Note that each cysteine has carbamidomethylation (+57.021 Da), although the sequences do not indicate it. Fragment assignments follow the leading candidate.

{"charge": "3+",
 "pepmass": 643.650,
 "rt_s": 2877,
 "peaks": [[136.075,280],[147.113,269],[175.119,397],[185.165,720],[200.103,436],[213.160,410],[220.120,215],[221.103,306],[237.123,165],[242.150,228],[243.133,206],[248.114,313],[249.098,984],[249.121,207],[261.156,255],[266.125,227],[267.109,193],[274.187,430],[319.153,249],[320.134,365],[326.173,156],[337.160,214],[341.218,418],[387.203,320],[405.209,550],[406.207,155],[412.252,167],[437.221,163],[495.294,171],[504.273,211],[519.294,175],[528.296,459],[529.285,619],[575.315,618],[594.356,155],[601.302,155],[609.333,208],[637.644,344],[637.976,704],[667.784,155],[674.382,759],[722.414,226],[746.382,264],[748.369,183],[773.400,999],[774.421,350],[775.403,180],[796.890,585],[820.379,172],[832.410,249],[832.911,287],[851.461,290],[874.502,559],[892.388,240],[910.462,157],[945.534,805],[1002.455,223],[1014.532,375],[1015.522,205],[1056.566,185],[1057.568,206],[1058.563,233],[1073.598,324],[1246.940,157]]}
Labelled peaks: 175.119 is y1, 274.187 is y2, 773.400 is y6, 387.203 is y6^2, 910.462 is y7, 748.369 is y12^2, 796.890 is y13^2, 832.410 is y14^2, 266.125 is b2, 337.160 is b3, 775.403 is b7, 248.114 is b2-H2O, 249.098 is b2-NH3, 319.153 is b3-H2O, 320.134 is b3-NH3, 1002.455 is b9-NH3, 637.644 is parent-H2O^3, 637.976 is parent-NH3^3, 326.173 is int. PVE, 832.911 is y14^2+i
Match: QHAPVEIDEHPCIEVR [very high, 99%]
PTMs: only the fixed ones
Molecular formula: C82H129N25O27S
Intensity explained: 36%
Backbone bonds with an ion: 8 of 15
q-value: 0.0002
Source protein: Ankyrin-2 (Ank2, Q8C8R3)
Position in protein: 1571-1586
Neutral mass: 1927.928 Da
Stretches of unproven order: Q1-H2, V5-I7, D8-E9, P11-E14
Likely interfering peptide: VLQATVVAVGSGGK, charge 2, m/z 643.38; its peaks: 147.113 is y1, 213.160 is b2, 261.156 is y3, 341.218 is b3, 405.209 is y5, 575.315 is y7, 674.382 is y8, 874.502 is y10, 945.534 is y11, 1073.598 is y12

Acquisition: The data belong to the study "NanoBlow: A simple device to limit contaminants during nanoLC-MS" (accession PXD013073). organism=Mus musculus. Sample conditions: material: brain tryptic digest; dose: 100 ng peptide injected. Digestion enzyme: trypsin. Measured on Q Exactive (HCD).